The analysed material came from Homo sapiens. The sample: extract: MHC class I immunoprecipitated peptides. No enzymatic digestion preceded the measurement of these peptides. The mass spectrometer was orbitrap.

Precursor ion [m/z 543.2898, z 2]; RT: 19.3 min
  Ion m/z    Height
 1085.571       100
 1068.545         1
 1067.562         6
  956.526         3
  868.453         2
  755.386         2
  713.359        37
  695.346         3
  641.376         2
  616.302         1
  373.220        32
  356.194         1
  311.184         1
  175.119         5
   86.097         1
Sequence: EAIRQDPTR
Confidence: 99%
Formula: C44H76N16O16
Theoretical neutral mass: 1084.5625 Da
Precursor mass error: +2.3 ppm
Share of listed intensity explained: 93%
Bonds covered: 4 of 8
Residues the ladder does not order: A2-R4, Q5-D6, P7-T8
Explained peaks:
parent 1085.571
b6 713.359
y3 373.220
y1 175.119
b6-H2O 695.346
y8 956.526
y6-NH3 755.386
immonium L/I 86.097
y5 616.302
y3-NH3 356.194